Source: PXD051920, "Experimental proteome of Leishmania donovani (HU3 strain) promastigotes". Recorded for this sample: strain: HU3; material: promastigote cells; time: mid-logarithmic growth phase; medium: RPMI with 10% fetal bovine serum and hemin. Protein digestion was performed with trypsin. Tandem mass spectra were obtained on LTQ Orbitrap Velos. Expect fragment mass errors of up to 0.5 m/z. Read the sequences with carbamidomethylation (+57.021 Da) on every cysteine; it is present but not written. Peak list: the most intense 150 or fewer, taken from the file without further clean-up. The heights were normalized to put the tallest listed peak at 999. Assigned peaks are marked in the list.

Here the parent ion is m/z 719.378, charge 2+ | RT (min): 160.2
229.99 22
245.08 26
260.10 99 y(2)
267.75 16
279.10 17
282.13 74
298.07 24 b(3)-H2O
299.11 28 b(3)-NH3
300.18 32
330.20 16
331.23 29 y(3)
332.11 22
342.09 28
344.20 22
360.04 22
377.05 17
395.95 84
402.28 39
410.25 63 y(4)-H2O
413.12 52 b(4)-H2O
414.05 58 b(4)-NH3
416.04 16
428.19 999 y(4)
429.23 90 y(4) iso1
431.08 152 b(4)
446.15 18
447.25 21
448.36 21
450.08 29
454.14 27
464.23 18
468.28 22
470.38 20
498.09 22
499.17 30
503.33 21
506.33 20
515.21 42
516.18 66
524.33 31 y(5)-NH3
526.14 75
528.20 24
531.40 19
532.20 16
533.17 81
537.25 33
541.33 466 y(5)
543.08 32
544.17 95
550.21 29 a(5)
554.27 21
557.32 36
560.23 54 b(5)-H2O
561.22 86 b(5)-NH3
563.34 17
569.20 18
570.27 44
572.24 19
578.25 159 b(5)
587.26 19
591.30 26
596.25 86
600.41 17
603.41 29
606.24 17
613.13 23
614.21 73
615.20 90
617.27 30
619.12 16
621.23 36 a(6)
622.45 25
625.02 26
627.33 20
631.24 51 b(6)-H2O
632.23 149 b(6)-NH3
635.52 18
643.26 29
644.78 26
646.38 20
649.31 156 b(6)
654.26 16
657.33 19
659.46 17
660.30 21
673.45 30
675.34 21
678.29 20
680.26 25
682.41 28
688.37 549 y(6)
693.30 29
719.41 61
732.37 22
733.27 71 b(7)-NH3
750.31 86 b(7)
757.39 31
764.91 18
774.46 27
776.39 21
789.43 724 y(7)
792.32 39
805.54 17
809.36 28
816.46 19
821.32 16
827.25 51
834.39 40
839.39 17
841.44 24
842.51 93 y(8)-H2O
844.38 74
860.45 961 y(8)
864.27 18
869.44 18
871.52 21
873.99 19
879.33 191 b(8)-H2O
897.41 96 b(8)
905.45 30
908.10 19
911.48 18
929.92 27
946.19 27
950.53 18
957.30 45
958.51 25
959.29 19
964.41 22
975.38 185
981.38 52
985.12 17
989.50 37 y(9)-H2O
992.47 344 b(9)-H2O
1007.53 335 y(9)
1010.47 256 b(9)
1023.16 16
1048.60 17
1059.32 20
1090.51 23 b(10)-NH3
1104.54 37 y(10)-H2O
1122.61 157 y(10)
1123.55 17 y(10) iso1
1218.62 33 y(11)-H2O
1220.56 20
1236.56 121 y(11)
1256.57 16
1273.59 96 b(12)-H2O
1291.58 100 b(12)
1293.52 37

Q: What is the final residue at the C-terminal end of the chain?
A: K = lysine.

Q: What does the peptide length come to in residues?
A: 13 residues in total.

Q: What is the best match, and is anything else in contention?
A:
* SNNDFATFLPALK | 0.99

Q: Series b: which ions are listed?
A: b4, b5, b6, b7, b8, b9 and b12.

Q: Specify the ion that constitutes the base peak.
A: Peak at m/z 428.19, assigned y(4): the last 4 residues (PALK), charge 1+.

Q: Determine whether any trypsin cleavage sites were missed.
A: No site was missed.

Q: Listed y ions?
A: y2, y3, y4, y5, y6, y7, y8, y9, y10 and y11.